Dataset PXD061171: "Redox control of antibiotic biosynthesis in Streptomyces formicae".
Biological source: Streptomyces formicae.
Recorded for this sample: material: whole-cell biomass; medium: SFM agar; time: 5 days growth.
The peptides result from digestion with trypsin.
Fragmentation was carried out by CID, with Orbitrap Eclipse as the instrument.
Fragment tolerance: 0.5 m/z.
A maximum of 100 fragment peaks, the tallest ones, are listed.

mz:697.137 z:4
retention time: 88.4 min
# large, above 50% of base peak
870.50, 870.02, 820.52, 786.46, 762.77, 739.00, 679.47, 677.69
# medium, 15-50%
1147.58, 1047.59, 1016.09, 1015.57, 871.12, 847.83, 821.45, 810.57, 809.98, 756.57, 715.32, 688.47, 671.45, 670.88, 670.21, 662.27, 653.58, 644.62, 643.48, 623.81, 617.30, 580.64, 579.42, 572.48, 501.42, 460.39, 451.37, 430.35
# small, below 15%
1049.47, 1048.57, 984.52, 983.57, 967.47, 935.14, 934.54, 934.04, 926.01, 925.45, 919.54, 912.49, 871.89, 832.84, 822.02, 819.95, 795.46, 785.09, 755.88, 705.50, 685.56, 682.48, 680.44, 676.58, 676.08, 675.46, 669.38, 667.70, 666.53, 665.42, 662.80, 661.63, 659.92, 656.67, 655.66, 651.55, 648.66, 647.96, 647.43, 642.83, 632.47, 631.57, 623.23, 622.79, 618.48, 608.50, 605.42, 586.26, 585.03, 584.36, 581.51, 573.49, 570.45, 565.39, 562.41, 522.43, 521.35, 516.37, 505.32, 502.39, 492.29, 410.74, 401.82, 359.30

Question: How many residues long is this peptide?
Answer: Residues: 25.

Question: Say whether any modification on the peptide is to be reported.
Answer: Yes, this peptide carries a TMTpro tag on the N-terminus.

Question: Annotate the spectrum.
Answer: 870.02: y18^2; 820.52: b5; 643.48: y7; 580.64: y18^3; 572.48: y6; 501.42: y5; 1047.59: b7; 644.62: y7 13C; 430.35: y4; 756.57: y8; 1015.57: b17^2; 810.57: y9-NH3; 573.49: y6 13C; 505.32: b2; 934.04: y19^2; 919.54: b6; 1048.57: b7 13C; 359.30: y3; 983.57: y20^2; 502.39: y5 13C; 705.50: b4

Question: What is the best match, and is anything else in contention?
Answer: [TMTpro]-AEISDVQPPAPHNIANALAAAALAR (confident, 99%)

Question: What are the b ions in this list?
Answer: b2, b4, b5, b6, b7 and b17.

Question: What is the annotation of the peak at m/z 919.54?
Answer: That peak, m/z 919.54, is b6: the first 6 residues (AEISDV), charge 1+.